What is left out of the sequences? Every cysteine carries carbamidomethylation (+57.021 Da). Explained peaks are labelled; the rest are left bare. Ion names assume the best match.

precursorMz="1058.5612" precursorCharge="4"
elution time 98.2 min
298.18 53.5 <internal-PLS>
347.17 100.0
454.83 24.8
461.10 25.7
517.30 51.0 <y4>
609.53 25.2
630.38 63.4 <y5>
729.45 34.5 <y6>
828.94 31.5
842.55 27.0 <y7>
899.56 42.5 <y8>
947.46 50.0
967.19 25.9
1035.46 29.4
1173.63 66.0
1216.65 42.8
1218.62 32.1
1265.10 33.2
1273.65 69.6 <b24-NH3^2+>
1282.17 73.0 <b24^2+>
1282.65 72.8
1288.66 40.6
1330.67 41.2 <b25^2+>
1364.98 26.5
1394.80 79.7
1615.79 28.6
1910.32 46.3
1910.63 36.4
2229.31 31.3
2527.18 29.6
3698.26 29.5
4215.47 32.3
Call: AKNAGVTIQDTLNTLDGLLHLMDQPLSVDEEGLVLLEQK, 0.60
Precursor neutral mass: 4230.216 Da

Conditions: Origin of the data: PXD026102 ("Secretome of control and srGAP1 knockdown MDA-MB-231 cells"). Origin (species): Homo sapiens. Recorded for this sample: strain: MDA-MB-231; material: conditioned medium (secretome); health: breast cancer; time: 48 h conditioning. Enzyme: trypsin. For these measurements the instrument was Q Exactive HF.